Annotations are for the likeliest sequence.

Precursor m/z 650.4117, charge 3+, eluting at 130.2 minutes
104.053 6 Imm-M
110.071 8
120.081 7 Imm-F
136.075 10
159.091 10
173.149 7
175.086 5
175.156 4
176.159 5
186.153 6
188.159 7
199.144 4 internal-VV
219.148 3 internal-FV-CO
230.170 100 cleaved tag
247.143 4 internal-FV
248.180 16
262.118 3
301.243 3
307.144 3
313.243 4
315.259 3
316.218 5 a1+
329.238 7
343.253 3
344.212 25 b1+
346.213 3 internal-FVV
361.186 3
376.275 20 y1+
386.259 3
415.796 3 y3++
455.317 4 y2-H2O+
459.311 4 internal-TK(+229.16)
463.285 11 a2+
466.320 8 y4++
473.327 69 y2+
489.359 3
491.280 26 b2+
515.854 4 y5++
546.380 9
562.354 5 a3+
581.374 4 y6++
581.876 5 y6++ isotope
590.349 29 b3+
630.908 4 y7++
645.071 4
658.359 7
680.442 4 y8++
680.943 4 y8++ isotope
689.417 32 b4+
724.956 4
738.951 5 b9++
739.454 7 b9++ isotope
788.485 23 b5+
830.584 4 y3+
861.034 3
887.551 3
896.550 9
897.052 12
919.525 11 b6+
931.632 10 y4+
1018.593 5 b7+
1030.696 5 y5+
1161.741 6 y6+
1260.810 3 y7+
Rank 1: (+229.16)-NFVVVMVTK(+229.16)PK(+229.16)
Estimated confidence: 0.99
Modifications: a TMT 6/10/11-plex tag on the N-terminus, a TMT 6/10/11-plex tag on K9 and a TMT 6/10/11-plex tag on K11 | Calculated mass: 1948.2152 Da | Mass error: -1.0 ppm | Share of listed intensity explained: 74% | Backbone bonds with an ion: 10 of 10 | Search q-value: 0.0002 | Source protein: UV excision repair protein RAD23 homolog B (Rad23b, P54728) | Location: 68-78 | Order taken from the database: none

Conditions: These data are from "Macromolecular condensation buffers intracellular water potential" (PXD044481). Organism(s): Mus musculus. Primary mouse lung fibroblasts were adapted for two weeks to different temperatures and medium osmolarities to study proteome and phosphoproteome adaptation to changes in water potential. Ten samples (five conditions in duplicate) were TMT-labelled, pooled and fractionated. Experimental condition: material: primary lung fibroblasts; tmt channels: control, hypoosmotic, hyperosmotic, low temperature, high temperature (duplicates) mixed in one run. For digestion, trypsin was used. The fragmentation method was HCD, and the measurements were made on Q Exactive.